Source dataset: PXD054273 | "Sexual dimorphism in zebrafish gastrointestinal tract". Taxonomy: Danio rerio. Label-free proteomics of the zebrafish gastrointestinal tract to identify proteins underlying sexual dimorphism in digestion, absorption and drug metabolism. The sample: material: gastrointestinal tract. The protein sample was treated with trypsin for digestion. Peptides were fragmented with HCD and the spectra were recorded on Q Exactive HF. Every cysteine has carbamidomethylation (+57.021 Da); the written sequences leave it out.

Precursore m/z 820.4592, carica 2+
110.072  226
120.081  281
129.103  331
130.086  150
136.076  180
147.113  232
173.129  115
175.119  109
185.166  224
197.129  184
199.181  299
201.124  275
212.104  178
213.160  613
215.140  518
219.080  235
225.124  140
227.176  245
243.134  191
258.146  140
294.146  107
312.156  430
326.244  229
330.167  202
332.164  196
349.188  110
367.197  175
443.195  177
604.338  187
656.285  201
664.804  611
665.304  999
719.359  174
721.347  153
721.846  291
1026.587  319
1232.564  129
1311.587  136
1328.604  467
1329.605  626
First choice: LLLCNPGLADIIAEK, 0.60
Neutral mass: 1638.904 Da
Peak annotations:
y(1) 147.113
y(10) 1026.587
b(2) 227.176
y(1)-18 129.103
y(1)-17 130.086
y(2)-18 258.146
y(3)-17 330.167
a(2) 199.181